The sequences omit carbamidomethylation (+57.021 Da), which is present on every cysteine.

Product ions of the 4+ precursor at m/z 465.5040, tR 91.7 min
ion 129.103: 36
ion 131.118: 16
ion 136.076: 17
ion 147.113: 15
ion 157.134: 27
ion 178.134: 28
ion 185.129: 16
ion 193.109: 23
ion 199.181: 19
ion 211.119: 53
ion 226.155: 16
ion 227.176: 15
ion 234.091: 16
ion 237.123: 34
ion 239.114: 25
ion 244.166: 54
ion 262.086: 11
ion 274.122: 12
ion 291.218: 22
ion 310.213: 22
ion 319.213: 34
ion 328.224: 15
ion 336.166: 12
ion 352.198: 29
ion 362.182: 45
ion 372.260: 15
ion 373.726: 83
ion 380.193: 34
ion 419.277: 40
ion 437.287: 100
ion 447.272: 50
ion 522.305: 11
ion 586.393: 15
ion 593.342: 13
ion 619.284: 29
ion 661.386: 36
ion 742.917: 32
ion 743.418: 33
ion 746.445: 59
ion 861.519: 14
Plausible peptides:
1. ICTYID[Dehydrated]HLFQTIKPK [85%]
2. another sequence or form [15%]
Mods: dehydration on D6 | Calculated mass: 1857.9811 Da | Precursor mass error: +3.1 ppm | Share of listed intensity explained: 25% | Cleavages seen: 8 of 14 | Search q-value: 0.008 | Order not shown by the fragments: I1-C2, I5-L8, F9-Q10, T11-I12
Explained peaks:
147.113: y1
244.166: y2
372.260: y3
586.393: y5
861.519: y7
661.386: y11^2+
742.917: y12^2+
274.122: b2
129.103: y1-H2O
226.155: y2-H2O
136.076: imm(Y)
743.418: y12^2+ isotope

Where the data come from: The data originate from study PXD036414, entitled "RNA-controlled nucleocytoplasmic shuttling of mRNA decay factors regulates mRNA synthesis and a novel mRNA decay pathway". The sample is from Saccharomyces cerevisiae. Sample conditions: treatment: anti-FLAG pull-down (bait Xrn1-FLAG); extract: SDS-PAGE in-gel tryptic digest. Protease for the digest: trypsin. Acquisition details: instrument Q Exactive, fragmentation HCD.